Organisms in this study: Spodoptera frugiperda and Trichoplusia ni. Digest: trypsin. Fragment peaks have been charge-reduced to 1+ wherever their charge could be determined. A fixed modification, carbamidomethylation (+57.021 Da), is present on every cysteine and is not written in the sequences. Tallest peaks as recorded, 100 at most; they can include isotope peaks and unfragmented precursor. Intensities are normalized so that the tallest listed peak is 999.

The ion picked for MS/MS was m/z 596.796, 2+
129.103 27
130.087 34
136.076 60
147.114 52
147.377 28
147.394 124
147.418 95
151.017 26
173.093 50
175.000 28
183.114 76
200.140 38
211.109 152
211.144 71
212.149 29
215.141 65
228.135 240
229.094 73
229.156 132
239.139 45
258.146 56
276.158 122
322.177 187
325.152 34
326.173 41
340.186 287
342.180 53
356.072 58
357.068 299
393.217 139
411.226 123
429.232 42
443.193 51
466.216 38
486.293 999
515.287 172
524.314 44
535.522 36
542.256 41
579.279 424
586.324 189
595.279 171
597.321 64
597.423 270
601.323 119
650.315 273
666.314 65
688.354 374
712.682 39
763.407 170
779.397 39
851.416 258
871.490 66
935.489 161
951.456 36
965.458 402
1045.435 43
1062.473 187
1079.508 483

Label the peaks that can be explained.
147.11  y1+ +K
276.16  y2+ +E
486.29  y4+ +PL
601.32  y5+ +D
688.35  y6+ +S
851.42  y7+ +Y
965.46  y8+ +N
1079.51  y9+ +N
228.14  b2+ +IN
342.18  b3+ +N
129.10  y1-H2O+
130.09  y1-NH3+
258.15  y2-H2O+
1062.47  y9-NH3+
211.11  b2-NH3+
325.15  b3-NH3+
200.14  a2+
211.14  internal PL
229.09  internal NN
322.18  internal PLE-H2O
326.17  internal DPL
340.19  internal PLE
136.08  Y immonium

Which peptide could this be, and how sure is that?
  INNYSDPLEK - very high

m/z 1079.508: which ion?
Identity of m/z 1079.508: y9+ - the last 9 residues (NNYSDPLEK), charge 1+.

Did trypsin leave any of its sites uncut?
No, none.